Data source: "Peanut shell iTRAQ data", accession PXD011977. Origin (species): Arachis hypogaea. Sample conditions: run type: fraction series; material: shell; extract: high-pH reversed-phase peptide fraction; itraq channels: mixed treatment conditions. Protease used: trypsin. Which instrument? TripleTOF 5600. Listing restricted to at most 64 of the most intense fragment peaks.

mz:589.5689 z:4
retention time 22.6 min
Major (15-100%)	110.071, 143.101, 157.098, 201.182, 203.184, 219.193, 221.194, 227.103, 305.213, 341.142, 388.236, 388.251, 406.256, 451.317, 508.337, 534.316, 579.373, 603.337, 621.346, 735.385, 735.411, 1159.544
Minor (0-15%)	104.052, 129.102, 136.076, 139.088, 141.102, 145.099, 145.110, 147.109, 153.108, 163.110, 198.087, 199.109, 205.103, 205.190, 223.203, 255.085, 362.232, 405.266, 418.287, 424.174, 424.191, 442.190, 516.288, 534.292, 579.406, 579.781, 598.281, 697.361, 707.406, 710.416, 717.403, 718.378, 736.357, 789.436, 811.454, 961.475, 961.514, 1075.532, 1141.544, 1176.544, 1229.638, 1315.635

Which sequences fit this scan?
[iTRAQ8plex]-TQSNPENTVGVLTMAGK[iTRAQ8plex] [secure]

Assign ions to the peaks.
104.052: imm. M
129.102: internal VG-CO
157.098: internal VG
227.103: internal PE
305.213: cleaved tag
341.142: internal NPE
406.256: b1
442.190: internal PENT
451.317: y1
508.337: y2
534.316: b2
579.373: y3
598.281: internal PENTVG
603.337: b3-H2O
621.346: b3
710.416: y4
718.378: b4-NH3
735.385: b4
811.454: y5
961.475: b6
1075.532: b7
1159.544: b8-NH3
1315.635: b10-NH3

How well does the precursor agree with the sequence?
Compared with the calculated m/z (589.5754), the error amounts to -11.0 ppm.

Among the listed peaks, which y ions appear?
y1, y2, y3, y4 and y5.

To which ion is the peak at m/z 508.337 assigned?
The peak at m/z 508.337 is assigned to y2, which represents the last 2 residues (GK), charge 1+.